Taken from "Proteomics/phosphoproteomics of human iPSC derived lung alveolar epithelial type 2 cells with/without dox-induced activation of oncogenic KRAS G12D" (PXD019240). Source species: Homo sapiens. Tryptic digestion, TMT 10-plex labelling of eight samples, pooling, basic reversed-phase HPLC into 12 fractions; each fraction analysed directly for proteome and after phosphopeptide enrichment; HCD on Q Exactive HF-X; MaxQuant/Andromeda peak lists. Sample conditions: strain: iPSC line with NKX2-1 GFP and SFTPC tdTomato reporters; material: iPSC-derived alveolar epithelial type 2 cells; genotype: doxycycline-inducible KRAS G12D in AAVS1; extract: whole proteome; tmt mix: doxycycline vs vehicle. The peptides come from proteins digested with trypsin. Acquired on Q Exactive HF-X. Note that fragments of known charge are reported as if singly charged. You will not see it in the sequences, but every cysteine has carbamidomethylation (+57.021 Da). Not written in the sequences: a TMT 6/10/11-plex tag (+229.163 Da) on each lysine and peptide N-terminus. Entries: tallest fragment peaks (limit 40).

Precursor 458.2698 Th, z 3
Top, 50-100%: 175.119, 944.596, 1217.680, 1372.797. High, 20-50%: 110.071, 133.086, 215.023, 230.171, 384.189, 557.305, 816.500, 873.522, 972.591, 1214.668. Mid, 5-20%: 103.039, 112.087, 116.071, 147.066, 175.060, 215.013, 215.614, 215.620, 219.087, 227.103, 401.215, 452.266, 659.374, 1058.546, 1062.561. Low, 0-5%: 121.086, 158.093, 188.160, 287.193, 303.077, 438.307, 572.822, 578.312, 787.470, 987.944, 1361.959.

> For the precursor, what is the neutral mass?
In daltons, 1371.788, from (m/z − 1.00728) × 3.

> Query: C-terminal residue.
The residue is arginine (R).

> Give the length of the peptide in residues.
9 residues in total.

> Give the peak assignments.
175.12 is y1 | 401.22 is y3 | 557.31 is y5 | 287.19 is b1 | 816.50 is b4 | 873.52 is b5 | 972.59 is b6 | 158.09 is y1-NH3 | 384.19 is y3-NH3 | 944.60 is a6 | 452.27 is prec-H2O^3 | 1372.80 is prec | 112.09 is Imm-R-NH3 | 230.17 is cleaved tag

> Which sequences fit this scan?
GKGDGVPER, high, 99%

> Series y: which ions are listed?
y1, y3 and y5.

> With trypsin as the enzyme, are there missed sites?
1 skipped, after K2.